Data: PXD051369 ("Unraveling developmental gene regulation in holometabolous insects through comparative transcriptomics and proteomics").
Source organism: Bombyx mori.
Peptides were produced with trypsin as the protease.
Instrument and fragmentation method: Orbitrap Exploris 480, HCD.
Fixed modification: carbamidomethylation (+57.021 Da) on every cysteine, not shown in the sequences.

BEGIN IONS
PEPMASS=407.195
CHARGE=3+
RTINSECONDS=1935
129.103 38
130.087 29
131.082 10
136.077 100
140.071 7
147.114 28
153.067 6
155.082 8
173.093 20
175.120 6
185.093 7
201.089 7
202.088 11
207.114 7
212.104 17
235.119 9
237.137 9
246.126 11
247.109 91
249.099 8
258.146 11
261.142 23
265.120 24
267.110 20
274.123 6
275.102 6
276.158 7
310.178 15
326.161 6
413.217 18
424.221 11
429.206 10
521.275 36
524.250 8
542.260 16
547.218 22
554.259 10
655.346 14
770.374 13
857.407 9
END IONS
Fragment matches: y1 147.114, y2 276.158, y3 413.217, y3^2 207.114, y4 542.260, y5 655.346, y6 770.374, y7 857.407, y7^2 429.206, y1-18 129.103, y1-17 130.087, y2-18 258.146, y4-18 524.250, b2-18 274.123, b2-17 275.102, b5-18 547.218, int EH-18 249.099, int EH 267.110, Y immonium 136.077
What it could be:
1. QYASDLEHEK, near certain
Modified residues: none; Formula: C52H78N14O20; Intensity explained: 52%; Bonds covered: 7 of 9; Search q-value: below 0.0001; Stretches of unproven order: Q1-A3